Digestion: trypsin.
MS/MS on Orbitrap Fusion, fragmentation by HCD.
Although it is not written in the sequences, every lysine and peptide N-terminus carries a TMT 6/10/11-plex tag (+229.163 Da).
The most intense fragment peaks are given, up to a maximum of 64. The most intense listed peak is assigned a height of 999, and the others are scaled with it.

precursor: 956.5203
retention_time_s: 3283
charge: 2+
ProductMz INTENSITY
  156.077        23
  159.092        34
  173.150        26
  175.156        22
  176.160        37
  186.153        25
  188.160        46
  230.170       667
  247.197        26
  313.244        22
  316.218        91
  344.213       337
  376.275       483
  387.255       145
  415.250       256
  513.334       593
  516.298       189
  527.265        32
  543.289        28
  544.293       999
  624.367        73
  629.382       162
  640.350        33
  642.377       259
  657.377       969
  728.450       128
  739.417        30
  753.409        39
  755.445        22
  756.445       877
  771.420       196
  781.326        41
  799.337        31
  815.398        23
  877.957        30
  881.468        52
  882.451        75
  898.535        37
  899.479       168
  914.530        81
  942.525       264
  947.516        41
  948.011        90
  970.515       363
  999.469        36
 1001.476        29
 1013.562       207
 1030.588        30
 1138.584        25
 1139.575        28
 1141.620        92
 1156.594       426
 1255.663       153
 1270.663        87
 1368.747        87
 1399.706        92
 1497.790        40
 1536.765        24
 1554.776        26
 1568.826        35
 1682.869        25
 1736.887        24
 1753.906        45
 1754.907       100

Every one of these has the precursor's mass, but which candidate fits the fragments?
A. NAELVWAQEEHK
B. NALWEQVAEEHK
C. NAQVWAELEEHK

A, sequence NAELVWAQEEHK. How many b and y ions match? 22 for A, 12 for B and 14 for C.

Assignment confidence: 99%
Fragment matches: imm. W = 159.092 | cleaved tag = 230.170 | a1 = 316.218 | b1 = 344.213 | y1 = 376.275 | a2 = 387.255 | b2 = 415.250 | y2 = 513.334 | a3 = 516.298 | b3-NH3 = 527.265 | b3 = 544.293 | y3-H2O = 624.367 | a4 = 629.382 | b4-NH3 = 640.350 | y3 = 642.377 | b4 = 657.377 | a5 = 728.450 | b5-NH3 = 739.417 | y4-H2O = 753.409 | b5 = 756.445 | y4 = 771.420 | y5-H2O = 881.468 | y5-NH3 = 882.451 | y5 = 899.479 | a6 = 914.530 | b6 = 942.525 | p-H2O 2+ = 947.516 | p-NH3 2+ = 948.011 | y6 = 970.515 | b7 = 1013.562 | y7-H2O = 1138.584 | y7-NH3 = 1139.575 | b8 = 1141.620 | y7 = 1156.594 | y8 = 1255.663 | b9 = 1270.663 | y9 = 1368.747 | b10 = 1399.706 | y10 = 1497.790 | b11 = 1536.765 | y11 = 1568.826